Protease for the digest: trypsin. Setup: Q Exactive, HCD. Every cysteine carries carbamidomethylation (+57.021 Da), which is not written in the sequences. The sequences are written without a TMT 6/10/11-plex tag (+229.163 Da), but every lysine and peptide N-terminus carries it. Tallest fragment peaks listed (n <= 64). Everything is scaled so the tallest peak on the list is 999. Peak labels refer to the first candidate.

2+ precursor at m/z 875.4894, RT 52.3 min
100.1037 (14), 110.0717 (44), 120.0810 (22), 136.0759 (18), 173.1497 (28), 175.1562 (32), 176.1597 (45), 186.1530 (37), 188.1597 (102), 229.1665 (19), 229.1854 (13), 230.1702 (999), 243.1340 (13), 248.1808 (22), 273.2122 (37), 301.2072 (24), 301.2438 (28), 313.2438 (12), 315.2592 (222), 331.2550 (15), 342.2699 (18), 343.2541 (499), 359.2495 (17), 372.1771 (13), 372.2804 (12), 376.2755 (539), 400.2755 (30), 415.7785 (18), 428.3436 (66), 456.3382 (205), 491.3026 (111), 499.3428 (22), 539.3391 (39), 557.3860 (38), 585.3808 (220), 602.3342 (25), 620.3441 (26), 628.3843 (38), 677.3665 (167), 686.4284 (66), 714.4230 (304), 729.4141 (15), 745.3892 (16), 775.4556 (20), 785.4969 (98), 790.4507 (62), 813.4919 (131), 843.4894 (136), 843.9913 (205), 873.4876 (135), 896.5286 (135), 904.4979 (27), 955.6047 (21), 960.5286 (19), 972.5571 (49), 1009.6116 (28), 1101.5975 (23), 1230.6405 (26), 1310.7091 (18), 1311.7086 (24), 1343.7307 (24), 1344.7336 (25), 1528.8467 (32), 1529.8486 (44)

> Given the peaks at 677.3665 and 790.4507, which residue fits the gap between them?
Delta = 113.0842; match: leucine or isoleucine (L/I) (residue mass 113.0841).

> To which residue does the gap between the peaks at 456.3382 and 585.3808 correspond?
The gap amounts to 129.0426; the matching residue is glutamate (E) at residue mass 129.0426.

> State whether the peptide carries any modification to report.
Yes, record oxidation on M6.

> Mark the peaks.
230.17: tag ion
243.13: int. IE
315.26: a1
343.25: b1
359.25: y1-NH3
372.18: int. IEE
376.28: y1
428.34: a2
456.34: b2
491.30: y2
557.39: a3
585.38: b3
602.33: y3-H2O
620.34: y3
677.37: y4
686.43: a4
714.42: b4
785.50: a5
790.45: y5
813.49: b5
843.49: prec-CH4SO^2
843.99: prec-CH4SO^2 13C
873.49: y6-CH4SO
896.53: b6-CH4SO
960.53: b6
972.56: y7-CH4SO
1009.61: b7-CH4SO
1101.60: y8-CH4SO
1230.64: y9-CH4SO
1310.71: b10-CH4SO
1311.71: b10-CH4SO 13C
1343.73: y10-CH4SO
1344.73: y10-CH4SO 13C

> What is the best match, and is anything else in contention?
LIEEVM[Oxidation]IGEDK [0.99]

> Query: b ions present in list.
b1, b2, b3, b4, b5 and b6.